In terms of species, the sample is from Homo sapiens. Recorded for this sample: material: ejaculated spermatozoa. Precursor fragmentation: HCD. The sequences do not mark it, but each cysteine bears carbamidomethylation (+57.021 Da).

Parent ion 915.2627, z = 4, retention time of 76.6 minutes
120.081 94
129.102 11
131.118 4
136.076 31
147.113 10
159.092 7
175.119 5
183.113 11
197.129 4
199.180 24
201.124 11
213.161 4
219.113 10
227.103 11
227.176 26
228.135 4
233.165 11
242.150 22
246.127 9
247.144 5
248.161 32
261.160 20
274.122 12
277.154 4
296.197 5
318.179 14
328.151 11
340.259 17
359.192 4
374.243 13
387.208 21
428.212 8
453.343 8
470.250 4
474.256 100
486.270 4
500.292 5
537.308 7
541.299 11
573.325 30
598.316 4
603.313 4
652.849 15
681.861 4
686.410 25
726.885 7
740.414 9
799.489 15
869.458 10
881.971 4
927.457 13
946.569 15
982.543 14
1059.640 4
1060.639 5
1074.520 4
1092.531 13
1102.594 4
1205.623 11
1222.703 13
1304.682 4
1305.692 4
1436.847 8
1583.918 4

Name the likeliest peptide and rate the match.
{"IQEGLGPYSFIVFAVICLLTTIYIFLIVPETK": "99%"}

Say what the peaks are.
F immonium 120.081, y1-H2O 129.102, Y immonium 136.076, y1 147.113, int VP 197.129, int LL-CO 199.180, int IV 213.161, int FA 219.113, int PE 227.103, int LL 227.176, int GLG 228.135, int FI-CO 233.165, b2 242.150, int IC-CO 246.127, int VF 247.144, y2 248.161, int FI 261.160, int IC 274.122, int IY 277.154, int VFA 318.179, int PET 328.151, y3-H2O 359.192, int IFL 374.243, int ICL 387.208, b4 428.212, y4 474.256, int ICLL 500.292, int IYIF 537.308, b5 541.299, y5 573.325, b6 598.316, y6 686.410, y7 799.489, b9-H2O 927.457, y8 946.569, y9 1059.640, y9 13C 1060.639, b10-H2O 1074.520, b10 1092.531, b11 1205.623, y10 1222.703, b12 1304.682, b12 13C 1305.692, y12 1436.847

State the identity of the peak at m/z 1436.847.
The identity of the m/z 1436.847 peak is y12: the last 12 residues (TIYIFLIVPETK), charge 1+.

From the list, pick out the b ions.
b2, b4, b5, b6, b10, b11 and b12.

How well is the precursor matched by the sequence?
The expected m/z is 915.2619, making the error +0.9 ppm.

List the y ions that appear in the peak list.
y1, y2, y4, y5, y6, y7, y8, y9, y10 and y12.